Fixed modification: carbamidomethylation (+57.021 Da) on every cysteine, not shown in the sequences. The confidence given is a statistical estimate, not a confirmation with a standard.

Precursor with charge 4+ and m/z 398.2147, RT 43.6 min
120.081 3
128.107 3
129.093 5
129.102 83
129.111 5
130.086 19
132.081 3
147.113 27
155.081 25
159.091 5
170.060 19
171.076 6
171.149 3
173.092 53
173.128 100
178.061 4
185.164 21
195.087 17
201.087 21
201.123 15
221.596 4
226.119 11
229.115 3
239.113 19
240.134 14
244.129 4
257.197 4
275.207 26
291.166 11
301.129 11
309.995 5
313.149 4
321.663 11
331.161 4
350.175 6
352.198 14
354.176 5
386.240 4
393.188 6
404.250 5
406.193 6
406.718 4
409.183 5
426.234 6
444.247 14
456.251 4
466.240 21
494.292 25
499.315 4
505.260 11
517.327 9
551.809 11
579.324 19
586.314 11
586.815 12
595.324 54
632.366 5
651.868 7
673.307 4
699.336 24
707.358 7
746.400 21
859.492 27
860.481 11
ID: AESLSDKLNDLEKK (prob. 0.99)
Modifications: none
Chemical formula: C67H116N18O26
Calculated monoisotopic mass: 1588.8308 Da
Error: -0.7 ppm
Matched intensity: 49%
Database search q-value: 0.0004
Organism: Homo sapiens
Residues whose order the peaks leave open: A1-E2
Peaks accounted for: 129.102 (y1-18), 595.324 (y10^2+), 173.092 (a2), 859.492 (y7), 147.113 (y1), 275.207 (y2), 494.292 (y8^2+), 201.087 (b2), 746.400 (y6), 130.086 (y1-17), 444.247 (internal-LSDK), 586.815 (y10-17^2+), 586.314 (y10-18^2+), 551.809 (y9^2+), 517.327 (y4), 651.868 (y11^2+), 632.366 (y5), 404.250 (y3), 257.197 (y2-18), 313.149 (internal-SDK-18), 386.240 (y3-18), 331.161 (internal-SDK), 499.315 (y4-18)

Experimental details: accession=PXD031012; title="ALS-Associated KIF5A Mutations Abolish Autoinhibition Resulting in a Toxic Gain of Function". Species sampled: Homo sapiens. Sample details: strain: SK-N-AS; material: cell lysate; treatment: anti-V5 immunoprecipitation; time: 24 h after transfection; extract: V5 immunoprecipitate eluate; method: nanoLC C18, positive mode, DDA, Q Exactive. The digest was prepared with trypsin.